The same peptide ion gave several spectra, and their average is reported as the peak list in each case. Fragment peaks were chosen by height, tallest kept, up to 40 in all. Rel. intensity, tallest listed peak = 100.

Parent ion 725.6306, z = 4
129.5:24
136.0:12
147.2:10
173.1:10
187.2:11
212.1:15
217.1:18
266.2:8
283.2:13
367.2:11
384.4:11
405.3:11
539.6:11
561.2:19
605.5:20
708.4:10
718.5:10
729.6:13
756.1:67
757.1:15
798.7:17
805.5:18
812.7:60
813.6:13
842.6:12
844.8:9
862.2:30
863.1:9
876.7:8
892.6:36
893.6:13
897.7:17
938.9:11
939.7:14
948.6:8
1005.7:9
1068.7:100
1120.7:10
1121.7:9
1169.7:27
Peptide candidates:
- KVEASVSSLNHDGADIVATLSSLSLSGNK [0.90]
Chemical formula: C122H207N35O46; Theoretical neutral mass: 2898.4934 Da; Matched intensity: 40%; Cleavages seen: 11 of 28
Assigned peaks: b15++ (756.1); b16++ (812.7); y9 (892.6); b17++ (862.2); y6 (605.5); y8 (805.5); b18++ (897.7); y9 13C (893.6); y4 (405.3); y1 (147.2); y7 (718.5); y10 (1005.7)

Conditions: The sample originates from Zea mays. Fragmentation type: HCD. Fragment m/z values are accurate only to about 0.5.